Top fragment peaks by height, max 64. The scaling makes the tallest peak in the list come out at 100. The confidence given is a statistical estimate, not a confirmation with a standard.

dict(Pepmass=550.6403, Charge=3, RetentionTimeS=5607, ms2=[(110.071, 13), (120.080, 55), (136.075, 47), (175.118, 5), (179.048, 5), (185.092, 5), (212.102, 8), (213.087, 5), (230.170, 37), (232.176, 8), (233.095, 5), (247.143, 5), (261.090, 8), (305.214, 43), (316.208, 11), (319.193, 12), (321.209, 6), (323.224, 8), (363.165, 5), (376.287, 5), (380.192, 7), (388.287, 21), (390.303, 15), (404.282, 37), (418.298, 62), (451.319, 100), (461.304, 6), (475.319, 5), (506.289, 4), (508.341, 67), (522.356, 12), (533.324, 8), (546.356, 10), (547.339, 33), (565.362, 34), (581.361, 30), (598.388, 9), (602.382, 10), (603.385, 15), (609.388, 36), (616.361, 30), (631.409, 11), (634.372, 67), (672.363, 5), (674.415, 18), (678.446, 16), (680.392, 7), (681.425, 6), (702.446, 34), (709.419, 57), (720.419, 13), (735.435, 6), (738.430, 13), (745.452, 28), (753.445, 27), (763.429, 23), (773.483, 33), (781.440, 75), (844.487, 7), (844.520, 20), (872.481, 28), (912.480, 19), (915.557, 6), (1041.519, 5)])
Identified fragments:
y1 451.319
y2 508.341
y3 609.388
y4 738.430
b1 418.298
b2 547.339
b3 634.372
b4 781.440
b5 912.480
b6 1041.519
y4-H2O 720.419
b3-H2O 616.361
b4-H2O 763.429
a1 390.303
a4 753.445
ME-CO internal 233.095
ME internal 261.090
imm. F 120.080
intact tag 305.214
Candidates:
1) (+304.21)-LESFMETGK(+304.21) (0.99)
Modified residues: a TMTpro tag on the N-terminus and a TMTpro tag on K9; Formula: C61[13C]14H122N12[15N]4O22S; Calculated mass: 1648.8991 Da; Error: -0.0 ppm; Cleavages seen: 8 of 8; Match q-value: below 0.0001; Observed mass: 1648.899 Da

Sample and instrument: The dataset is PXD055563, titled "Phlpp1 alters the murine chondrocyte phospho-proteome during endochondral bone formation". Origin (species): Mus musculus. Sample conditions: material: chondrocytes; extract: total protein (unenriched); fraction: 09. Enzyme used for proteolysis: trypsin. Acquisition instrument: Orbitrap Fusion Lumos.